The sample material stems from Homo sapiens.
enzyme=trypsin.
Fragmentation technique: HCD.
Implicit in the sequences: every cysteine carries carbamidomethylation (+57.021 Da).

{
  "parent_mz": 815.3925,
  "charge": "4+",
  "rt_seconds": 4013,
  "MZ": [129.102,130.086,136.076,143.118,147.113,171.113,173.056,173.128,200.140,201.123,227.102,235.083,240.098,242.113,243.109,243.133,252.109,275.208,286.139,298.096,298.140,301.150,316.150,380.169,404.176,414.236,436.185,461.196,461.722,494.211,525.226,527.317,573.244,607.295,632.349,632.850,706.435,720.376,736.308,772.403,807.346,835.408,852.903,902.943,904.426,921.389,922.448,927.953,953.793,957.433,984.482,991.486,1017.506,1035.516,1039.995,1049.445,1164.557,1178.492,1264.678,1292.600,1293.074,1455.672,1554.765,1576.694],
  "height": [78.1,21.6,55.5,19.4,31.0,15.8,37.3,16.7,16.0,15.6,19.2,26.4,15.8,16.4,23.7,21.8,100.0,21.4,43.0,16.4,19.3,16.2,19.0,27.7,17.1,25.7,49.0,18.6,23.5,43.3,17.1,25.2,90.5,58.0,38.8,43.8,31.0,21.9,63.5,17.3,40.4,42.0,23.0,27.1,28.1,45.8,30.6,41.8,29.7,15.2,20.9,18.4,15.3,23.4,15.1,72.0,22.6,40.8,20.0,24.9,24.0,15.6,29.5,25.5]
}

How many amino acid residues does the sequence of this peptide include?
Length: 28 residues.

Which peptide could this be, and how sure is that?
NHQNLLDSLEQYVKGDLLEGANAYHCEK
Est. probability: 99%

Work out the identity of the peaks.
y1-H2O (129.102) | y1-NH3 (130.086) | Imm-Y (136.076) | y1 (147.113) | int GD (173.056) | int SL-CO (173.128) | int SL (201.123) | b2-NH3 (235.083) | int QN (243.109) | int LE (243.133) | b2 (252.109) | int GDL (286.139) | int HC (298.096) | int LDS-H2O (298.140) | int KGD (301.150) | int LDS (316.150) | b3 (380.169) | y6²⁺ (404.176) | int KGDL (414.236) | y3 (436.185) | y7²⁺ (461.196) | b8²⁺ (461.722) | b4 (494.211) | y9²⁺ (525.226) | y4 (573.244) | b5 (607.295) | b6 (720.376) | y5 (736.308) | y6 (807.346) | b7 (835.408) | y15²⁺ (852.903) | b8-H2O (904.426) | y7 (921.389) | b16²⁺ (927.953) | b9-H2O (1017.506) | b9 (1035.516) | y9 (1049.445) | b10 (1164.557) | y10 (1178.492) | b12 (1455.672) | b13 (1554.765) | y14 (1576.694)

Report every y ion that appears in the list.
y1, y3, y4, y5, y6, y7, y9, y10, y14 and y15.

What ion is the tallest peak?
The ion b2 accounts for m/z 252.109: the first 2 residues (NH), charge 1+.

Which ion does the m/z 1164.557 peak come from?
m/z: 1164.557 | Ion: b10 | Description: the first 10 residues (NHQNLLDSLE), charge 1+

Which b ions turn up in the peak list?
b2, b3, b4, b5, b6, b7, b8, b9, b10, b12, b13 and b16.